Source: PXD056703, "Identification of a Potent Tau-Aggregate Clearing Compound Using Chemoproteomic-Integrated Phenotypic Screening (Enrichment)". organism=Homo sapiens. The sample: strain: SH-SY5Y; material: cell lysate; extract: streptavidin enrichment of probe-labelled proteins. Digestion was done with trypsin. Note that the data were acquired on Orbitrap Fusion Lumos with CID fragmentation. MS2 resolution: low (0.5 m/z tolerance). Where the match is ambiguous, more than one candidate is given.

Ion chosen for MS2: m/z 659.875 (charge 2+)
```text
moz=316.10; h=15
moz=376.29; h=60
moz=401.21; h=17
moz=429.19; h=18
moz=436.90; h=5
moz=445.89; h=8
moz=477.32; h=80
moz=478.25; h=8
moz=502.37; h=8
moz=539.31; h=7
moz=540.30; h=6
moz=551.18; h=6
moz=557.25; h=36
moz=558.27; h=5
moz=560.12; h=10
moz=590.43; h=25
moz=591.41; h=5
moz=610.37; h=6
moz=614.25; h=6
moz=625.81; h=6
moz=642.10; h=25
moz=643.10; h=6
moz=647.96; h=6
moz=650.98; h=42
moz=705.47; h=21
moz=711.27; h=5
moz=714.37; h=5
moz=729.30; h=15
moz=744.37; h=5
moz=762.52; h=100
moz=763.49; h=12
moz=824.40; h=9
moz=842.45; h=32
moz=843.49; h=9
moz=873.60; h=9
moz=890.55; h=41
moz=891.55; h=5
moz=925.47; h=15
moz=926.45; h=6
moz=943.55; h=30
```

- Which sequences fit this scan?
  VTDLQGDLTK[TMT6plex]
How sure: 0.99
Lower-ranked matches: none found

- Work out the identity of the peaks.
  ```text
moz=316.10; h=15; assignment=b3
moz=376.29; h=60; assignment=y1
moz=401.21; h=17; assignment=a4
moz=429.19; h=18; assignment=b4
moz=436.90; h=5; assignment=y6-H2O++
moz=445.89; h=8; assignment=y6++
moz=477.32; h=80; assignment=y2
moz=478.25; h=8; assignment=y2 iso1
moz=502.37; h=8; assignment=y7++
moz=539.31; h=7; assignment=b5-H2O
moz=540.30; h=6; assignment=unassigned
moz=551.18; h=6; assignment=unassigned
moz=557.25; h=36; assignment=b5
moz=558.27; h=5; assignment=b5 iso1
moz=560.12; h=10; assignment=y8++
moz=590.43; h=25; assignment=y3
moz=591.41; h=5; assignment=y3 iso1
moz=610.37; h=6; assignment=y9++
moz=614.25; h=6; assignment=b6
moz=625.81; h=6; assignment=unassigned
moz=642.10; h=25; assignment=unassigned
moz=643.10; h=6; assignment=unassigned
moz=647.96; h=6; assignment=unassigned
moz=650.98; h=42; assignment=parent-H2O++
moz=705.47; h=21; assignment=y4
moz=711.27; h=5; assignment=b7-H2O
moz=714.37; h=5; assignment=unassigned
moz=729.30; h=15; assignment=b7
moz=744.37; h=5; assignment=y5-H2O
moz=762.52; h=100; assignment=y5
moz=763.49; h=12; assignment=y5 iso1
moz=824.40; h=9; assignment=b8-H2O
moz=842.45; h=32; assignment=b8
moz=843.49; h=9; assignment=b8 iso1
moz=873.60; h=9; assignment=y6-NH3
moz=890.55; h=41; assignment=y6
moz=891.55; h=5; assignment=y6 iso1
moz=925.47; h=15; assignment=b9-H2O
moz=926.45; h=6; assignment=unassigned
moz=943.55; h=30; assignment=b9
```

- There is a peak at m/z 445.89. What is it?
  The peak at m/z 445.89 is y6++: the last 6 residues (QGDLTK), charge 2+.